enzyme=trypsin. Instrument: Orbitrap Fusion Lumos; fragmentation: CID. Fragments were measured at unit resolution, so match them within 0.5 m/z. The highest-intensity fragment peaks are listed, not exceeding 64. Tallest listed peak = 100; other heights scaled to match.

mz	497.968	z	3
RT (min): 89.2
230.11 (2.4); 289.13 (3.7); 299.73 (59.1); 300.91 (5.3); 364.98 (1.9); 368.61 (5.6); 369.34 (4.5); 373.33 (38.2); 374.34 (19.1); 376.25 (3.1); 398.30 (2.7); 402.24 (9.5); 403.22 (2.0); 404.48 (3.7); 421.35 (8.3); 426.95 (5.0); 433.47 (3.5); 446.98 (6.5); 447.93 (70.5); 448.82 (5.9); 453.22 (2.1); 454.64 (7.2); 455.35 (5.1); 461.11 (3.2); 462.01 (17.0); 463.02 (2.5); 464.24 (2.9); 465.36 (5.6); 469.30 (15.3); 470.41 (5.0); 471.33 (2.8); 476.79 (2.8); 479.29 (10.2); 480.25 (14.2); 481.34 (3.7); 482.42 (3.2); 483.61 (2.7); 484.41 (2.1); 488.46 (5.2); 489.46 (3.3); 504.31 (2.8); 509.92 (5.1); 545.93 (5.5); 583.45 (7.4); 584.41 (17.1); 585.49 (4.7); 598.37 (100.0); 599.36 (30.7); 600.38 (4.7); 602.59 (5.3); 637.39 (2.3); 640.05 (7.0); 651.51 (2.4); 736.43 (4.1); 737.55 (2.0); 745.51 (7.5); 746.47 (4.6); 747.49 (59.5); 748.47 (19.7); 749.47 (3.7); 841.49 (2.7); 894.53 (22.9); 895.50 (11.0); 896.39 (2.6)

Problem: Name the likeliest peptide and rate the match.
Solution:
1. [TMT6plex]-IAGIYFPVLNR, probability 0.99

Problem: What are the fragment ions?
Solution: 289.13 is y2, 299.73 is y5^2+, 373.33 is y6^2+, 402.24 is y3, 403.22 is y3 isotope, 447.93 is b6^2+, 584.41 is b4, 585.49 is b4 isotope, 598.37 is y5, 599.36 is y5 isotope, 745.51 is y6, 746.47 is y6 isotope, 747.49 is b5, 748.47 is b5 isotope, 894.53 is b6, 895.50 is b6 isotope

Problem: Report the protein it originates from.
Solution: heme oxygenase (biliverdin-producing) (Synpcc7942_1858, Q9Z3G6), residues 66 to 76.